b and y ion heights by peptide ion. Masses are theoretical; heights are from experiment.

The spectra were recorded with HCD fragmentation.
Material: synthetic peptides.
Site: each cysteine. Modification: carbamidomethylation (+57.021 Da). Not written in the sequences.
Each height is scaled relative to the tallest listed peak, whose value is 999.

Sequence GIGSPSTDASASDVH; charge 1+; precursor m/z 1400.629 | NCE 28
- 1245.559;649 = b14
- 1230.523;749 = y13
- 1173.502;230 = y12
- 1146.491;919 = b13
- 1086.470;999 = y11
- 989.417;150 = y10
- 944.432;160 = b11
- 902.385;190 = y9
- 873.395;120 = b10
- 801.337;340 = y8
- 786.363;210 = b9
- 715.326;100 = b8
- 686.310;959 = y7
- 615.273;539 = y6
- 528.241;210 = y5
- 457.204;200 = y4
- 255.145;190 = y2
- 156.077;190 = y1

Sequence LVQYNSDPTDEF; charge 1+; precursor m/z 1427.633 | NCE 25
- 1262.554;130 = b11
- 1215.480;140 = y10
- 1133.511;80 = b10
- 1087.422;160 = y9
- 1018.484;60 = b9
- 924.358;100 = y8
- 917.436;10 = b8
- 820.384;480 = b7
- 810.315;60 = y7
- 723.283;160 = y6
- 705.357;90 = b6
- 618.325;130 = b5
- 608.256;999 = y5
- 504.282;120 = b4
- 341.218;270 = b3
- 213.160;30 = b2

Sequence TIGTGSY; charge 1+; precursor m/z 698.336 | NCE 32
- 597.288;117 = y6
- 484.204;700 = y5
- 430.230;156 = b5
- 427.182;337 = y4
- 373.208;221 = b4
- 326.135;493 = y3
- 272.160;493 = b3
- 269.113;934 = y2
- 215.139;999 = b2
- 182.081;908 = y1

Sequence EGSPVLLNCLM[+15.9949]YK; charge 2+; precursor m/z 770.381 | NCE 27
- 1266.658;110 = y10
- 1169.606;70 = y9
- 1070.537;500 = y8
- 957.453;500 = y7
- 844.369;509 = y6
- 810.436;10 = b8
- 730.326;130 = y5
- 696.393;60 = b7
- 677.349;90 = y11^2
- 633.833;999 = y10^2
- 585.307;10 = y9^2
- 583.309;120 = b6
- 570.296;60 = y4
- 535.772;30 = y8^2
- 470.225;150 = b5
- 457.212;120 = y3
- 371.156;30 = b4
- 310.176;100 = y2
- 274.103;80 = b3
- 187.071;40 = b2
- 147.113;50 = y1

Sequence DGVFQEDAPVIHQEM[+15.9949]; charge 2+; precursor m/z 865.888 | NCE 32
- 1459.652;60 = y12
- 1312.584;120 = y11
- 1184.525;340 = y10
- 1055.483;290 = y9
- 940.456;370 = y8
- 869.419;759 = y7
- 862.358;50 = b8
- 772.366;60 = y6
- 673.297;290 = y5
- 560.213;769 = y4
- 547.251;90 = b5
- 435.213;50 = y7^2
- 423.154;110 = y3
- 419.193;160 = b4
- 272.124;999 = b3
- 173.056;130 = b2
- 166.053;90 = y1

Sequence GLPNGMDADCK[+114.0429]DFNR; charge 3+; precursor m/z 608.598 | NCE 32
- 1442.579;150 = y11
- 1254.517;420 = y9
- 1139.490;280 = y8
- 1068.453;400 = y7
- 953.426;400 = y6
- 827.341;380 = y13^2
- 793.395;380 = y5
- 778.814;160 = y12^2
- 721.793;330 = y11^2
- 693.282;140 = y10^2
- 627.762;90 = y9^2
- 570.249;80 = y8^2
- 551.257;999 = y4
- 534.730;100 = y7^2
- 477.217;260 = y6^2
- 436.230;659 = y3
- 397.201;110 = y5^2
- 289.162;170 = y2
- 175.119;220 = y1
- 171.113;150 = b2

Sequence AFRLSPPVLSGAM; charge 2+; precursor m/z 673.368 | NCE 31
- 1196.679;95 = b12
- 1127.624;21 = y11
- 1125.641;231 = b11
- 1068.620;221 = b10
- 981.588;558 = b9
- 868.504;999 = b8
- 771.407;273 = y8
- 674.354;42 = y7
- 598.843;189 = b12^2
- 575.330;421 = b5
- 563.324;231 = b11^2
- 534.814;179 = b10^2
- 491.298;515 = b9^2
- 488.298;32 = b4
- 478.233;116 = y5
- 434.756;263 = b8^2
- 385.221;473 = b7^2
- 375.214;53 = b3
- 365.149;179 = y4
- 336.695;105 = b6^2
- 278.117;95 = y3
- 221.095;305 = y2
- 150.058;505 = y1

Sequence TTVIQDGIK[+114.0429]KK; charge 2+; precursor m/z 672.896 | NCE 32
- 1198.679;20 = b10
- 1142.689;350 = y9
- 1070.584;20 = b9
- 1043.621;999 = y8
- 930.537;879 = y7
- 828.446;20 = b8
- 802.478;759 = y6
- 715.362;20 = b7
- 687.451;679 = y5
- 658.341;50 = b6
- 630.430;60 = y4
- 622.372;180 = y10^2
- 571.848;450 = y9^2
- 522.314;509 = y8^2
- 517.346;340 = y3
- 465.772;160 = y7^2
- 415.255;140 = b4
- 302.171;470 = b3
- 275.208;150 = y2
- 203.103;440 = b2
- 147.113;100 = y1

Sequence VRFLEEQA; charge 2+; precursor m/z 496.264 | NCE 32
- 902.473;110 = b7
- 892.452;10 = y7
- 774.414;809 = b6
- 645.372;999 = b5
- 516.329;529 = b4
- 403.245;120 = b3
- 387.711;50 = b6^2
- 323.190;50 = b5^2
- 256.177;140 = b2
- 218.114;60 = y2

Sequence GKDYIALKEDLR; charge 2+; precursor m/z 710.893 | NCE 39
- 1235.663;80 = y10
- 1120.636;90 = y9
- 957.573;180 = y8
- 844.489;420 = y7
- 773.452;150 = y6
- 660.367;130 = y5
- 648.335;20 = b6
- 577.298;20 = b5
- 532.273;70 = y4
- 464.214;100 = b4
- 422.748;20 = y7^2
- 403.230;80 = y3
- 301.151;260 = b3
- 288.203;999 = y2
- 186.124;200 = b2
- 175.119;230 = y1

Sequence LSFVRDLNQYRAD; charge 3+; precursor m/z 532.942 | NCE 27
- 945.515;20 = b8
- 831.472;20 = b7
- 766.348;30 = y6
- 742.368;999 = y12^2
- 718.388;20 = b6
- 698.852;809 = y11^2
- 652.305;40 = y5
- 625.318;150 = y10^2
- 575.784;60 = y9^2
- 524.246;100 = y4
- 361.183;20 = y3
- 201.123;140 = b2
- 134.045;50 = y1

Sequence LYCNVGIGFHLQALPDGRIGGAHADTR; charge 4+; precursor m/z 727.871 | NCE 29
- 1130.091;133 = y22^2
- 1101.580;22 = y21^2
- 1045.038;200 = y20^2
- 1016.527;44 = y19^2
- 1006.512;44 = b18^2
- 942.993;133 = y18^2
- 932.465;44 = y26^3
- 897.454;44 = y9
- 878.440;621 = b25^3
- 878.110;422 = y25^3
- 874.464;200 = y17^2
- 842.437;44 = b15^2
- 824.767;222 = y24^3
- 817.922;244 = y16^2
- 786.752;289 = y23^3
- 753.892;200 = y15^2
- 753.730;843 = y22^3
- 734.722;89 = y21^3
- 728.046;222 = b20^3
- 718.374;111 = y14^2
- 697.028;244 = y20^3
- 678.021;44 = y19^3
- 670.327;44 = y6
- 661.832;289 = y13^2
- 650.297;89 = b5
- 628.998;111 = y18^3
- 613.305;22 = y12^2
- 599.290;22 = y5
- 555.792;644 = y11^2
- 551.228;44 = b4
- 437.185;133 = b3
- 277.155;178 = b2
- 276.167;999 = y2
- 175.119;111 = y1